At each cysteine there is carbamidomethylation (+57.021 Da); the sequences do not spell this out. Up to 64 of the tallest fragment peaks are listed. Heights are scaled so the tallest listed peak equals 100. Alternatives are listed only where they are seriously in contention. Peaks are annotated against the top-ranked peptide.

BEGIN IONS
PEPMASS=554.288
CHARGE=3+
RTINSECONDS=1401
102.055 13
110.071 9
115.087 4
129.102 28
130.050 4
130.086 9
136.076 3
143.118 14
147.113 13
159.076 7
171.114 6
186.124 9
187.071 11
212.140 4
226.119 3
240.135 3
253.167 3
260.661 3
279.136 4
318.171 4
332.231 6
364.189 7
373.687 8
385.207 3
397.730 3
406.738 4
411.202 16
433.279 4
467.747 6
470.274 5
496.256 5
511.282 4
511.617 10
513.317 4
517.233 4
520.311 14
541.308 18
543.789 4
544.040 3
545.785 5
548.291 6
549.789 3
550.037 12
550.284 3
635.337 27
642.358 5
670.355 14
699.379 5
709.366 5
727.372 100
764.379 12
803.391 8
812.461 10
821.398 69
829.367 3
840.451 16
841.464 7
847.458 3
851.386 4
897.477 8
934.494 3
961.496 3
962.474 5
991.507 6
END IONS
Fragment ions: 727.372: b7, 821.398: y8, 129.102: y1-18, 635.337: y6, 541.308: b5, 411.202: y8^2, 840.451: b8, 520.311: y5, 670.355: b6, 143.118: internal-GL-28, 147.113: y1, 102.055: immonium E, 764.379: y7, 187.071: internal-EG, 812.461: a8, 130.086: y1-17, 186.124: internal-GK, 373.687: y7-18^2, 803.391: y8-18, 897.477: b9, 364.189: b7^2, 159.076: internal-TG, 548.291: precursor-18^3, 467.747: y9^2, 332.231: y3, 991.507: y10, 171.114: internal-GL, 709.366: b7-18, 699.379: a7, 642.358: a6, 470.274: b4, 496.256: y10^2, 433.279: y4, 513.317: a5, 318.171: y6^2, 253.167: b2-17, 260.661: y5^2, 934.494: y9
Peptide matches:
1. LREAAEGLGEDSTGKK - very strong
Monoisotopic mass: 1659.8428 Da; Bonds covered: 11 of 15; Protein's organism: Homo sapiens; Neutral mass: 1659.842 Da; Order taken from the database: L1-A4, G14-K15

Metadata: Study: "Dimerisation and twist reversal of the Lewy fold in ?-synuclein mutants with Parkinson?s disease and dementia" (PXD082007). The sample was sourced from Homo sapiens. The sample: material: brain; extract: sarkosyl-insoluble fraction; method: label-free LC-MS/MS, Q Exactive Plus. Peptides were generated by digestion with trypsin. MS/MS fragmentation: HCD.